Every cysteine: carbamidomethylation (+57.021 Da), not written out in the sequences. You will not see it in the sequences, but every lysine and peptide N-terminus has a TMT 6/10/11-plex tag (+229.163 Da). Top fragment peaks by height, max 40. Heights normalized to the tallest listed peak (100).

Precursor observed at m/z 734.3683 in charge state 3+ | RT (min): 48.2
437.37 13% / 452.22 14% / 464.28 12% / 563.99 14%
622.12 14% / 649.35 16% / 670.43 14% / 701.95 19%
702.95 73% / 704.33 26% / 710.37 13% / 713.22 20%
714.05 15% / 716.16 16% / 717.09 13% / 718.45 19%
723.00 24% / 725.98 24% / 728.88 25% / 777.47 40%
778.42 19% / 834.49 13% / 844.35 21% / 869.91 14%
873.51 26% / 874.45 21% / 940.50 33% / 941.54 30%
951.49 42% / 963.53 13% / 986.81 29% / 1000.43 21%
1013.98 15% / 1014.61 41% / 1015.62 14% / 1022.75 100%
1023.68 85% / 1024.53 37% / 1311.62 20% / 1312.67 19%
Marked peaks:
777.47 → b5
940.50 → b6
1311.62 → b9
713.22 → y12++
778.42 → b5 M+1
718.45 → y6-H2O
1312.67 → b9 M+1
649.35 → b4
1013.98 → b16++
563.99 → b7++
869.91 → y15++
452.22 → y4
464.28 → b2
Putative peptide: AYGQQYWGQPGNR(+14.02)GGYR (0.85) or another sequence or form (0.15)
Molecular formula: C96[13C]4H142N29[15N]O27
Monoisotopic mass: 2200.0765 Da
Intensity explained: 24%
Source protein: Heterogeneous nuclear ribonucleoprotein U-like protein 2 (HNRNPUL2, Q1KMD3)
Protein positions: 672-688
Organism: Homo sapiens

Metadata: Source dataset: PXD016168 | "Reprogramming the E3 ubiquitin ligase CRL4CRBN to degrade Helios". Sample origin: Homo sapiens. Recorded for this sample: run type: fraction series; strain: Jurkat; material: cells; health: T-cell acute lymphoblastic leukemia cell line; time: 4 hours; tmt channels: vehicle (DMSO) x3, ALV1 1 µM, ALV2 1 µM; fraction: 7. The protein sample was treated with trypsin for digestion. The peptide ions were fragmented by CID; the mass spectrometer was Orbitrap Fusion Lumos. Fragment m/z values are accurate only to about 0.5.